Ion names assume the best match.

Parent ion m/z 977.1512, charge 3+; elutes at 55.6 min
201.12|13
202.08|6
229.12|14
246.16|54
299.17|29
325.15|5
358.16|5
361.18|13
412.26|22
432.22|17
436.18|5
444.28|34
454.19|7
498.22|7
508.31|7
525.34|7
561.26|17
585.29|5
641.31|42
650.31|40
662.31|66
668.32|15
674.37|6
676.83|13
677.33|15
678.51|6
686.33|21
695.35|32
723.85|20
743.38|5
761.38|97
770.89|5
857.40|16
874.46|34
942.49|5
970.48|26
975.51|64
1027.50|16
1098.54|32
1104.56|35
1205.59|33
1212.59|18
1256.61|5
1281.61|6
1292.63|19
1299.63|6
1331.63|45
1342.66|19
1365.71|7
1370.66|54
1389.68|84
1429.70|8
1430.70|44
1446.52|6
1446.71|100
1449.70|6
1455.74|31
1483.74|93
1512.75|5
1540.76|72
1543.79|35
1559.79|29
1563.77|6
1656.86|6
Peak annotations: 246.16 y2, 361.18 y3, 432.22 y4, 561.26 y5, 662.31 y6, 761.38 y7, 874.46 y8, 975.51 y9, 1104.56 y10, 1205.59 y11, 1292.63 y12, 1389.68 y13, 695.35 y13^2+, 1446.71 y14, 723.85 y14^2+, 1559.79 y15, 229.12 b2, 358.16 b3, 857.40 b7, 970.48 b8, 1027.50 b9, 1098.54 b10, 1212.59 b11, 1299.63 b12, 650.31 b12^2+, 1370.66 b13, 1483.74 b14, 1540.76 b15, 770.89 b15^2+, 743.38 y7-H2O, 686.33 y13-H2O^2+, 1281.61 b12-H2O, 641.31 b12-H2O^2+, 676.83 b13-H2O^2+, 201.12 a2, 942.49 a8, 1342.66 a13, 1455.74 a14, 202.08 internal NS, 677.33 b13-H2O^2+ M+1
Interpretation: DLEDLRDLGANSALGPSTETIVTEADAR [0.99]
Calculated mass: 2928.4312 Da
Precursor mass error: +0.2 ppm
Intensity explained: 80%
Measured neutral mass: 2928.432 Da
Stretches of unproven order: D1-L2, D4-D7, A27-R28
Apparently also in the isolation window: ANILLVDDENALTEPLSK, 2+, precursor 978.02. Ions: 299.17 b3, 412.26 b4, 444.28 y4, 525.34 b5, 1331.63 y12, 1430.70 y13, 1543.79 y14, 1656.86 y15

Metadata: The sample was sourced from Synechocystis sp. PCC 6803 substr. GT-I. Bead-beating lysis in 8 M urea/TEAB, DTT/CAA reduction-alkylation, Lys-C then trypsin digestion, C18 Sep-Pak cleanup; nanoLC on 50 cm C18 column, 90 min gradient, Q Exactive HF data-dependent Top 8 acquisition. Experimental condition: strain: PCC 6803 substrain GT-I; material: cells; medium: BG-11; setting: turbidostat photobioreactor, artificial day-night light regime, 7% CO2. The peptides come from proteins digested with trypsin. Spectra were acquired by HCD fragmentation; the instrument was Q Exactive HF.